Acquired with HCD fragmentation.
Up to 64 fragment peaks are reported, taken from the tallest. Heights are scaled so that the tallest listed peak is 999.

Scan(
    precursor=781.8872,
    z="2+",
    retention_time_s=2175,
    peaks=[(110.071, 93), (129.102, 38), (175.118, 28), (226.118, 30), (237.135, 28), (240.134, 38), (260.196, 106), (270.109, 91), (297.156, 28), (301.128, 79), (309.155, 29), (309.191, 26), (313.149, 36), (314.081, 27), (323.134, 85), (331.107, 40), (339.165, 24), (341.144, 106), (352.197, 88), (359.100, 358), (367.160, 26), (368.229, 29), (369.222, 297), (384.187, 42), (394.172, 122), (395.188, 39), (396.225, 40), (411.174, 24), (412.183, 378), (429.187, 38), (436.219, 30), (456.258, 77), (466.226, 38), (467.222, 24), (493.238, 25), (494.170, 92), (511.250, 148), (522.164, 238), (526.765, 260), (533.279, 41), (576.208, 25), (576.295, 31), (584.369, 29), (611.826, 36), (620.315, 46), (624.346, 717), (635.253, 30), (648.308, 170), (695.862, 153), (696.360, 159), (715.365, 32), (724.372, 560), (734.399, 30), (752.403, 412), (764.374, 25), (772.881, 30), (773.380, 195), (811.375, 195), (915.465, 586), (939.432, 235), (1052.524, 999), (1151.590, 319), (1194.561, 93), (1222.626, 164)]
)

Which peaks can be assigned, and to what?
175.12 [y1+ +R], 369.22 [y3+ +PP], 456.26 [y4+ +S], 624.35 [y6+ +PA], 752.40 [y7+ +Q], 915.47 [y8+ +Y], 1052.52 [y9+ +H], 526.77 [y9++], 1151.59 [y10+ +V], 576.30 [y10++], 1222.63 [y11+ +A], 611.83 [y11++], 695.86 [y13++ +PA], 724.37 [y14++ +G], 270.11 [b3+ +N[Deamidated]GP], 341.14 [b4+ +A], 412.18 [b5+ +A], 511.25 [b6+ +V], 648.31 [b7+ +H], 811.38 [b8+ +Y], 939.43 [b9+ +Q], 1194.56 [b12+ +PAS], 352.20 [y3-NH3+], 734.40 [y7-H2O+], 715.37 [y14-H2O++], 323.13 [b4-H2O+], 394.17 [b5-H2O+], 493.24 [b6-H2O+], 313.15 [a4+], 384.19 [a5+], 620.32 [a7+], 772.88 [precursor-H2O++], 773.38 [precursor-NH3++], 226.12 [int(QP)], 237.14 [int(VH)], 240.13 [int(PAA)], 297.16 [int(QPA)], 301.13 [int(HY)], 429.19 [int(HYQ)], 110.07 [imm H], 696.36 [y13++ M+1]

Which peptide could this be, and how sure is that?
1) N[Deamidated]GPAAVHYQPASPPR | very high

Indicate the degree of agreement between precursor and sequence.
Compared with the calculated m/z (781.8891), the error amounts to -2.5 ppm.